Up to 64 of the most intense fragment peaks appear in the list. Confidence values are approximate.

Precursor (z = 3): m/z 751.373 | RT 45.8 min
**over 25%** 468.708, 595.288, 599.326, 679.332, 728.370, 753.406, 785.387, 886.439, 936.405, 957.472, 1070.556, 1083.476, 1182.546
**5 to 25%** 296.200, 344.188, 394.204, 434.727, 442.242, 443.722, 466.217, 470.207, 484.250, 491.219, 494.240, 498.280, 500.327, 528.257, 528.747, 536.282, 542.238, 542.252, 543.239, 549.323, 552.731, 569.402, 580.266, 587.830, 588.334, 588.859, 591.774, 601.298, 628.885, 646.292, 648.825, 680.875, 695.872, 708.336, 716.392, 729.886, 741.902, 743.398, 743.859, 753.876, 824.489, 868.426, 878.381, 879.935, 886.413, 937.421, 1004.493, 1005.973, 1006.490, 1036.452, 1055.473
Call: LQHDTPEDFVIATGETHSVR
Est. probability: 0.99
PTMs: none
Chemical formula: C97H150N28O34
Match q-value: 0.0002
Precursor neutral mass: 2251.097 Da
Order not shown by the fragments: L1-Q2, H3-D4, P6-D8, H17-R20
Ions assigned: 498.280 y4 | 599.326 y5 | 728.370 y6 | 785.387 y7 | 886.439 y8 | 443.722 y8^2+ | 957.472 y9 | 1070.556 y10 | 879.935 y16^2+ | 1005.973 y18^2+ | 494.240 b4 | 595.288 b5 | 936.405 b8 | 468.708 b8^2+ | 1083.476 b9 | 542.238 b9^2+ | 1182.546 b10 | 591.774 b10^2+ | 344.188 y3-NH3 | 868.426 y8-H2O | 753.876 b14-H2O^2+ | 937.421 b17-H2O^2+ | 1055.473 a9

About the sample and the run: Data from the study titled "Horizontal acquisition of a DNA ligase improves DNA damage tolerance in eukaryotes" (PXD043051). Origin (species): Adineta vaga. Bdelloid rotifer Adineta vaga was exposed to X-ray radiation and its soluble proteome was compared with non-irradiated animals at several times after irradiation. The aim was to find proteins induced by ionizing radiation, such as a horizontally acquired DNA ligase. Sample details: material: whole animal soluble protein extract. The sample was digested using trypsin. Mass spectrometer used: timsTOF Pro.